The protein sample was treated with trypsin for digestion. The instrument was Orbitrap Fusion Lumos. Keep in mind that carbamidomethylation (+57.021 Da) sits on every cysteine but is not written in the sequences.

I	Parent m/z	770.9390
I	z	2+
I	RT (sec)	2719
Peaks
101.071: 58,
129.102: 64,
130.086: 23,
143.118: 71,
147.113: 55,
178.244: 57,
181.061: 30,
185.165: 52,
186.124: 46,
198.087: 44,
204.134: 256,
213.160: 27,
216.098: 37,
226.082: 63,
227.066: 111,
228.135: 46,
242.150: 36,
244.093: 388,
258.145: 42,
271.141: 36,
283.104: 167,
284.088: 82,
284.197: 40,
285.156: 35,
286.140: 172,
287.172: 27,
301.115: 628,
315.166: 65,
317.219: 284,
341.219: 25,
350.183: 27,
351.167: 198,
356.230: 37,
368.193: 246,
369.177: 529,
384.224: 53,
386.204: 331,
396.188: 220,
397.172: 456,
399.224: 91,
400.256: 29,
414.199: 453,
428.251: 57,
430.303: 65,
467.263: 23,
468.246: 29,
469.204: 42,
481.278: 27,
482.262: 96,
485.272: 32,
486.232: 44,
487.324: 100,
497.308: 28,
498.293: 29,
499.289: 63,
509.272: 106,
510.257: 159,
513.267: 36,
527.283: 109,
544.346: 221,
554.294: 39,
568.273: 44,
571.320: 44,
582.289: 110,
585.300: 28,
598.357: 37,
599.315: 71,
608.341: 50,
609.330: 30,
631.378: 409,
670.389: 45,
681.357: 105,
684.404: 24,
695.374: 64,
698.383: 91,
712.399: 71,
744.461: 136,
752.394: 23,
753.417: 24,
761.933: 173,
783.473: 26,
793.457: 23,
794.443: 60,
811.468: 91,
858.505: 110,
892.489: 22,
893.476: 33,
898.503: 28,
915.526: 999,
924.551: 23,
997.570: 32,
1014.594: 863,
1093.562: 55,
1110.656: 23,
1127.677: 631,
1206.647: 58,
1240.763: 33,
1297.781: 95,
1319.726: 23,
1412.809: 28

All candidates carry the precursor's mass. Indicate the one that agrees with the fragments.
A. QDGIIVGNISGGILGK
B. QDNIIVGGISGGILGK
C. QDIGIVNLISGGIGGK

Answer: A
For the b and y ions, the match counts are 19 for A, 12 for B and 10 for C.

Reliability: 99%
Peak assignments: {"147.113": "y1", "204.134": "y2", "317.219": "y3", "430.303": "y4", "487.324": "y5", "544.346": "y6", "631.378": "y7", "744.461": "y8", "858.505": "y9", "915.526": "y10", "1014.594": "y11", "1127.677": "y12", "1240.763": "y13", "1297.781": "y14", "1412.809": "y15", "244.093": "b2", "301.115": "b3", "414.199": "b4", "527.283": "b5", "129.102": "y1-H2O", "130.086": "y1-NH3", "186.124": "y2-H2O", "898.503": "y10-NH3", "997.570": "y11-NH3", "499.289": "y11-NH3++", "1110.656": "y12-NH3", "226.082": "b2-H2O", "227.066": "b2-NH3", "283.104": "b3-H2O", "284.088": "b3-NH3", "396.188": "b4-H2O", "397.172": "b4-NH3", "509.272": "b5-H2O", "510.257": "b5-NH3", "608.341": "b6-H2O", "609.330": "b6-NH3", "892.489": "b9-H2O", "893.476": "b9-NH3", "1093.562": "b12-H2O", "1206.647": "b13-H2O", "1319.726": "b14-H2O", "101.071": "a1", "216.098": "a2", "386.204": "a4", "761.933": "precursor-H2O++", "185.165": "internal IV-CO", "213.160": "internal IV", "228.135": "internal NI", "258.145": "internal ISG", "271.141": "internal VGN", "284.197": "internal GII", "285.156": "internal GNI", "286.140": "internal DGI", "315.166": "internal NIS", "341.219": "internal GGIL", "384.224": "internal IVGN", "399.224": "internal DGII"}